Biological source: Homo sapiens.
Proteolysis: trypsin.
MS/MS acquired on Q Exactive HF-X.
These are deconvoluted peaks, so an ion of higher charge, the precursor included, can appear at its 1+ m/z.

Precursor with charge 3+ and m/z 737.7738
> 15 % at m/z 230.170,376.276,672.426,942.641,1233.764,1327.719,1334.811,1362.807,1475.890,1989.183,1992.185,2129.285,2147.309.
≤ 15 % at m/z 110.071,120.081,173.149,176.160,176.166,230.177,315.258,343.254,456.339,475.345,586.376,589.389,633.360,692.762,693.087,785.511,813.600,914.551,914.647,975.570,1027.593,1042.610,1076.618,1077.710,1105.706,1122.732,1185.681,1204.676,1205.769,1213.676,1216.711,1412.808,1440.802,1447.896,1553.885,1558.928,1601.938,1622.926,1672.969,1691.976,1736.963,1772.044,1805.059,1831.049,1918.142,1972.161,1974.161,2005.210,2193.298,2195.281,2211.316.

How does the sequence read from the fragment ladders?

The precursor has m/z 737.7738 and charge 3+, which gives a neutral mass of 2210.300 Da.

y fragments, read from the C-terminus, starting with one water and one proton (19.018):
y1 376.276: +357.258 = K(+229.16)
y2 475.345: +99.069 = V
y3 589.389: +114.044 = N
Mass difference, last y ion to MH+: 1621.92 = unidentified residues

The b-ion series, read from the N-terminus, with a start of 1.007 (one proton):
b1 343.254: +342.247 = L/I with the terminal +229.16
b2 456.339: +113.085 = L/I
b3 813.600: +357.261 = K(+229.16)
b4 942.641: +129.041 = E
b5 1105.706: +163.065 = Y
b6 1233.764: +128.058 = Q
b7 1362.807: +129.043 = E
b8 1475.890: +113.083 = L/I
b9 1622.926: +147.036 = M(+15.99)
b10 1736.963: +114.037 = N
Going from the last b ion to the whole peptide (MH+ minus water): 456.33 = a gap (could be K(+229.16) + V, in either order)

This spectrum was matched to (+229.16)-LLK(+229.16)EYQELM(+15.99)NVK(+229.16), which has a computed mass of 2210.295 Da. These steps cannot tell L from I.

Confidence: 99%
Ions assigned: 1362.807 = b7, 230.170 = cleaved tag, 1475.890 = b8, 1233.764 = b6, 376.276 = y1, 1334.811 = a7, 672.426 = y4-CH4SO, 942.641 = b4, 1105.706 = b5, 589.389 = y3, 1077.710 = a5, 2211.316 = prec, 1205.769 = a6, 785.511 = y5-CH4SO, 1672.969 = b10-CH4SO, 343.254 = b1, 1447.896 = a8, 1558.928 = b9-CH4SO, 475.345 = y2, 914.647 = a4, 1805.059 = y11-CH4SO, 914.551 = y6-CH4SO, 813.600 = b3, 456.339 = b2, 315.258 = a1, 1691.976 = y10-CH4SO, 1042.610 = y7-CH4SO, 1772.044 = b11-CH4SO, 1622.926 = b9, 1736.963 = b10